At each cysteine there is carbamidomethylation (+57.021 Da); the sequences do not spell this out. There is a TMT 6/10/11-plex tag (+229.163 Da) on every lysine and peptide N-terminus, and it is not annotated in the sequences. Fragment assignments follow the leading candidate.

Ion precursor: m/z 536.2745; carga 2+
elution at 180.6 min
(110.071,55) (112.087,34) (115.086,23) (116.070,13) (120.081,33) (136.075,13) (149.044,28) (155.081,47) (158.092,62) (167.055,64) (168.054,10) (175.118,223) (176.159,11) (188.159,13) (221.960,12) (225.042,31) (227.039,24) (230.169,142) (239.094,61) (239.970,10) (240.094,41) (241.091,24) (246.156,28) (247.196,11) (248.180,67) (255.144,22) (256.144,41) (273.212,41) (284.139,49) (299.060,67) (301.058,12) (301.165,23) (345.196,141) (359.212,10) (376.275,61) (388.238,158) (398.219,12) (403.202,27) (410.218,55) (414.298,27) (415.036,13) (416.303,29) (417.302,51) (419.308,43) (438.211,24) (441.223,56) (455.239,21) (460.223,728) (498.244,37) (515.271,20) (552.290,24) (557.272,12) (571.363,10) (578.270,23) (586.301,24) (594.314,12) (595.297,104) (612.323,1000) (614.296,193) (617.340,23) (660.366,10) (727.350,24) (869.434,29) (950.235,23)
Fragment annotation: y1 +R at 175.118, y4 +GPW at 515.271, y5 +P at 612.323, y6 +D at 727.350, b1 +D at 345.196, b2 +D at 460.223, b3 +P at 557.272, b4 +G at 614.296, y1-NH3 at 158.092, y3-NH3 at 441.223, y4-NH3 at 498.244, y5-NH3 at 595.297, a4 at 586.301, internal PG at 155.081, internal PW-CO at 256.144, internal PW at 284.139, internal PGPW at 438.211, Imm-R-NH3 at 112.087, tag ion at 230.169
Matches:
#1 DDPGPWR (0.95)
Modified residues: only the fixed ones; Elemental formula: C45[13C]4H71N12[15N]O14; Cleavages seen: 5 of 6; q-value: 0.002; From protein: Dynein axonemal heavy chain 7 (CHLRE_05g244250v5, A0A2K3DSC5); Observed mass: 1070.534 Da; Order not shown by the fragments: P5-W6

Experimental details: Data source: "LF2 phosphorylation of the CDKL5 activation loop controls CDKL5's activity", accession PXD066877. Sample: Chlamydomonas reinhardtii. Peptides were generated by digestion with trypsin. Tandem mass spectra were obtained by HCD.